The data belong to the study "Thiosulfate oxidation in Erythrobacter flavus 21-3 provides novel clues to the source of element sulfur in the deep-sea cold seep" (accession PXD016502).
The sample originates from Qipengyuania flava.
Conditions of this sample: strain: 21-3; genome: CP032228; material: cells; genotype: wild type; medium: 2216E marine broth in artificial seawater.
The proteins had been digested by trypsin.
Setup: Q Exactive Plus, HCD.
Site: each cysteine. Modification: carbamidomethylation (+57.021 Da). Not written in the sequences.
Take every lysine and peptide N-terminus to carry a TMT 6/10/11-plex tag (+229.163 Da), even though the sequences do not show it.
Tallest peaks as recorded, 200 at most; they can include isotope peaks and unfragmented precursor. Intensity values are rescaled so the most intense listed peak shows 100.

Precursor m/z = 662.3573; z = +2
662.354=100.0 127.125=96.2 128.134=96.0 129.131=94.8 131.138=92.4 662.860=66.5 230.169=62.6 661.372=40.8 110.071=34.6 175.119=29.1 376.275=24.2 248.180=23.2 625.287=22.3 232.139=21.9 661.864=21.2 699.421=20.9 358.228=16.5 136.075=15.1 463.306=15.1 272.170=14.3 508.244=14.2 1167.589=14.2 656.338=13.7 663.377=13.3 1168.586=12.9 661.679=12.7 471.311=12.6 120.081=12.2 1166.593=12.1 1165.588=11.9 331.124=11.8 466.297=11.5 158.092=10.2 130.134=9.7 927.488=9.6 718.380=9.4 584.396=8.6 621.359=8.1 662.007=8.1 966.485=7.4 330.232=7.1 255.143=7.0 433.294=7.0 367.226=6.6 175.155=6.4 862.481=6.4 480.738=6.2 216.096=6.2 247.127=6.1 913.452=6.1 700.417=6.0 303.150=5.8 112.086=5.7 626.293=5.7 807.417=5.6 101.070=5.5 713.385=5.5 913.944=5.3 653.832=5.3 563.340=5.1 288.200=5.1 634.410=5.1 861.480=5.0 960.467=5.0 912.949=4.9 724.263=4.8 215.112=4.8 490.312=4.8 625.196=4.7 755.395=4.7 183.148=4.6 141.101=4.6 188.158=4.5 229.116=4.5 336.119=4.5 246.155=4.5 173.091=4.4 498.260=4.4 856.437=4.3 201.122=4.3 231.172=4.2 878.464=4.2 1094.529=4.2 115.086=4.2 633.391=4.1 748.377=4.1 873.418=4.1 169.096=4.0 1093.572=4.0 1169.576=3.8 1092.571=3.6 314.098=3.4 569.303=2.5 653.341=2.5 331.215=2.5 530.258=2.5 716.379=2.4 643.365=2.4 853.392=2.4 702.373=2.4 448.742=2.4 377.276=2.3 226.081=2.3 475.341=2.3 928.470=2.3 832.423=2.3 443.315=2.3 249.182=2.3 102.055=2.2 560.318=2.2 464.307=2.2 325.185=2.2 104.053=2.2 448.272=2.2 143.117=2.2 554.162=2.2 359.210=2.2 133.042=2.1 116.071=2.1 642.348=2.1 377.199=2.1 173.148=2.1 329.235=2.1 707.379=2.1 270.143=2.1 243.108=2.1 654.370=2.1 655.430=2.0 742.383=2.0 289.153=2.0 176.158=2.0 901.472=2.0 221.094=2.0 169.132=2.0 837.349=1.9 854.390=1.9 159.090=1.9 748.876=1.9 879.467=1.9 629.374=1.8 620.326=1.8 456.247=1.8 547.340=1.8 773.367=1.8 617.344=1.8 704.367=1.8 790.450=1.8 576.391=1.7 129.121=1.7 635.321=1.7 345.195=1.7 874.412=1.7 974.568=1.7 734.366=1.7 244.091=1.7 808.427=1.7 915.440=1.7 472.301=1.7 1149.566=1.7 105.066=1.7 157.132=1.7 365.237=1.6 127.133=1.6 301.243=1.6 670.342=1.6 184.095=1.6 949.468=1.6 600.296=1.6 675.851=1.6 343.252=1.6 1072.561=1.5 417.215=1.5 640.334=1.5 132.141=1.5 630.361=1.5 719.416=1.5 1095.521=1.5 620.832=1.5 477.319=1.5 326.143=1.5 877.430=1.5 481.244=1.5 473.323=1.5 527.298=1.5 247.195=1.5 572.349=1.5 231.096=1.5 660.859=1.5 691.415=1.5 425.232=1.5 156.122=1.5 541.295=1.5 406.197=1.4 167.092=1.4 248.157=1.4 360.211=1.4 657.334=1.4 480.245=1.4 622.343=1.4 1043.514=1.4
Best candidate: QLLDYTEGR (99%)
Modified residues: only the fixed ones
Chemical formula: C55[13C]4H95N14[15N]O19
Precursor mass error: -2.5 ppm
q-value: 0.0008
From protein: Cytochrome c domain-containing protein (D0Y83_01390, A0A5P6N823)
Precursor neutral mass: 1322.700 Da
Residues whose order the peaks leave open: T6-E7
Interpreted peaks: {"101.070": "imm Q", "102.055": "imm E", "112.086": "imm R-NH3", "127.125": "reporter", "127.133": "reporter", "128.134": "reporter", "129.131": "reporter", "130.134": "reporter", "131.138": "reporter", "132.141": "reporter M+1", "136.075": "imm Y", "158.092": "y1-NH3", "175.119": "y1", "215.112": "y2-NH3", "230.169": "intact tag", "231.172": "intact tag M+1", "232.139": "y2", "330.232": "a1", "358.228": "b1", "443.315": "a2", "471.311": "b2", "584.396": "b3", "625.287": "y5", "626.293": "y5 M+1", "662.354": "parent²⁺", "662.860": "parent²⁺ M+1", "699.421": "b4", "853.392": "y7", "854.390": "y7 M+1", "862.481": "b5", "949.468": "y8-NH3", "966.485": "y8", "1092.571": "b7", "1093.572": "b7 M+1"}